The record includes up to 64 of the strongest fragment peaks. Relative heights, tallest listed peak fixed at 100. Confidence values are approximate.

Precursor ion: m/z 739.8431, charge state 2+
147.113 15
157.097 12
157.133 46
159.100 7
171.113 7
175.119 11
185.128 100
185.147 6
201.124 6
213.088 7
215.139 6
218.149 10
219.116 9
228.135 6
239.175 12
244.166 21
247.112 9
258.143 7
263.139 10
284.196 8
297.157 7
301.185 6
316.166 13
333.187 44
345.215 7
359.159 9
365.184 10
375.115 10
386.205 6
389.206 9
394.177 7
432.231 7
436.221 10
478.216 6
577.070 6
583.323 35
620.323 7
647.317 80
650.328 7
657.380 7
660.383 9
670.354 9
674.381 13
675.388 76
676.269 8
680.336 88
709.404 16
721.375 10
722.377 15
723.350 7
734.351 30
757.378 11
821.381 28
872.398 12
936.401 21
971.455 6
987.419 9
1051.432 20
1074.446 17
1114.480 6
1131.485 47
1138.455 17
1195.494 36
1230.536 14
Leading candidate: IAVGSDDSSPNAM[Oxidation]AK, probability 99%
PTMs: oxidation on M13; Molecular formula: C59H99N17O25S; Theoretical neutral mass: 1477.6719 Da; Precursor mass error: -0.2 ppm; Explained intensity: 48%; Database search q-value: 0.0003; Source protein: Nucleoporin SEH1 (SEH1L, Q96EE3); Residues: 182-196; Species: Homo sapiens; Neutral mass: 1477.672 Da
Peak assignments: 147.113 y1, 157.133 a2, 185.128 b2, 201.124 y2-NH3, 218.149 y2, 228.135 int(AVG), 284.196 b3, 301.185 y3-CH4SO, 359.159 y7-NH3 2+, 365.184 y3, 375.115 int(GSDD), 436.221 y4, 647.317 y6, 670.354 y7-CH4SO, 734.351 y7, 757.378 y8-CH4SO, 821.381 y8, 936.401 y9, 1051.432 y10, 1114.480 b12, 1131.485 y12-CH4SO, 1138.455 y11, 1195.494 y12

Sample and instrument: The biological source of the sample is Homo sapiens. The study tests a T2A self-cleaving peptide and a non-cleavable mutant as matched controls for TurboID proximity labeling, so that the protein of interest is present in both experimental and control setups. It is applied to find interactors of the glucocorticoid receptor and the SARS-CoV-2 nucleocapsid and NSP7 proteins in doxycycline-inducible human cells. The sample: material: cells; extract: streptavidin pull-down of biotinylated proteins. Protease: trypsin. Source instrument: Q Exactive HF. Multiply charged fragments may be listed at their singly charged m/z, since the data were charge-deconvoluted.